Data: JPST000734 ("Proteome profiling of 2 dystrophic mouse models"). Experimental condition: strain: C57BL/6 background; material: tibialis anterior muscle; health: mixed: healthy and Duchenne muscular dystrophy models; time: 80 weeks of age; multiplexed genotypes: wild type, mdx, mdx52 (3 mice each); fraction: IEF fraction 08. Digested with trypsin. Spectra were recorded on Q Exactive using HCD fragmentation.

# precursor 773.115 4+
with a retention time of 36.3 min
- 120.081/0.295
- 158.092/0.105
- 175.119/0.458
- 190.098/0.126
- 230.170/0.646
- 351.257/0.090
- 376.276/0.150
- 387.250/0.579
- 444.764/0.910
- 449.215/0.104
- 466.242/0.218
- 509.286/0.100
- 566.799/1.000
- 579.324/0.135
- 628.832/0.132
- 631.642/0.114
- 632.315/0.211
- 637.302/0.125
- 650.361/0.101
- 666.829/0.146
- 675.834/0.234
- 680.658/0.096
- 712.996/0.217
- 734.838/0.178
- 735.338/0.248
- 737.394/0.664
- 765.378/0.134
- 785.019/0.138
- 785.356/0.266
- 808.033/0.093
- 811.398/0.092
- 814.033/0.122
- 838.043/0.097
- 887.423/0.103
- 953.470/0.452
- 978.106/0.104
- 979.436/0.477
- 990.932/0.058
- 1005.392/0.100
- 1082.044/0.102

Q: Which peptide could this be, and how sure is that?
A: (tmt)-AK(tmt)DDEDMSVGDRDEDTDSAIGSFR
Conf.: secure, 99%
Also possible: nothing close

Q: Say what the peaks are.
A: 120.08 [Imm-F]; 158.09 [y1-NH3]; 175.12 [y1]; 230.17 [intact tag]; 387.25 [b3++]; 444.76 [b4++]; 449.22 [y4-NH3]; 466.24 [y4]; 509.29 [b5++]; 566.80 [b6++]; 579.32 [y5]; 631.64 [b13+++]; 632.32 [b7++]; 650.36 [y6]; 666.83 [b8-H2O++]; 675.83 [b8++]; 713.00 [b15+++]; 734.84 [y13++]; 735.34 [y13++ isotope]; 737.39 [y7]; 785.02 [b17+++]; 785.36 [b17+++ isotope]; 811.40 [b11++]; 814.03 [b18+++]; 953.47 [y9]; 979.44 [y18++]

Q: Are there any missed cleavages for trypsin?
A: 2 found, after K2 and R12.

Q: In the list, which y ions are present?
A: y1, y4, y5, y6, y7, y9, y13 and y18.

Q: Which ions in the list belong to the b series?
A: b3, b4, b5, b6, b7, b8, b11, b13, b15, b17 and b18.